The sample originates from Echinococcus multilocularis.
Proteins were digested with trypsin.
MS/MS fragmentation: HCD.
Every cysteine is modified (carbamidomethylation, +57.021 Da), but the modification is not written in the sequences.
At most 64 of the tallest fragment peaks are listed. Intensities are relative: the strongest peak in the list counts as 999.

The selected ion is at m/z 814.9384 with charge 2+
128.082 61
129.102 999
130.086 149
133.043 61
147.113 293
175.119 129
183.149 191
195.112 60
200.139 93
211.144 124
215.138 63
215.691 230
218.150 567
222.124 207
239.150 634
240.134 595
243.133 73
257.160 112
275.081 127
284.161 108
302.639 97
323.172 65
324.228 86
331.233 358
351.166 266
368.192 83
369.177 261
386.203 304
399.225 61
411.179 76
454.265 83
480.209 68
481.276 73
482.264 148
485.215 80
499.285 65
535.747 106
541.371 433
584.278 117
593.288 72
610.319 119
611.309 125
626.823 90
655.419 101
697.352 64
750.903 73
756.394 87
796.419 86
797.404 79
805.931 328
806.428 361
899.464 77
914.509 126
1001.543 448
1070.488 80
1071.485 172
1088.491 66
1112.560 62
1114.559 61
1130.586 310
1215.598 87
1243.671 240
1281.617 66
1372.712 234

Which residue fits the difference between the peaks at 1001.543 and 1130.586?
Spacing 129.043 -> glutamate (E), residue mass 129.043.

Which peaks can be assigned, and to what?
y1-H2O = 129.10, b2-H2O = 239.15, b2-NH3 = 240.13, y2 = 218.15, y9 = 1001.54, y5 = 541.37, precursor-NH3++ = 806.43, y3 = 331.23, precursor-H2O++ = 805.93, y10 = 1130.59, b3 = 386.20, y1 = 147.11, b3-NH3 = 369.18, y11 = 1243.67, y12 = 1372.71, internal-PI-CO = 183.15, b9-NH3 = 1071.49, y1-NH3 = 130.09, b4-NH3 = 482.26, internal-CN = 275.08, y8 = 914.51, b5-NH3 = 611.31, internal-PI = 211.14, b5-H2O = 610.32, b10-H2O++ = 584.28, b2 = 257.16, b9-H2O++ = 535.75, y6 = 655.42, y2-H2O = 200.14, internal-PII = 324.23, b7-H2O = 796.42, b3-H2O = 368.19, internal-CNPI = 485.22, b9-H2O = 1070.49, b7-NH3 = 797.40, internal-EL = 243.13, y13++ = 750.90, b4-H2O = 481.28, b9 = 1088.49, b11-NH3 = 1281.62, b4 = 499.29, b6-H2O = 697.35, internal-EL-CO = 215.14, Imm-C(cam) = 133.04

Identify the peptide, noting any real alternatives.
QKELESVCNPIIAK (high)

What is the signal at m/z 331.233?
The ion at m/z 331.233 is y3, corresponding to the last 3 residues (IAK), charge 1+.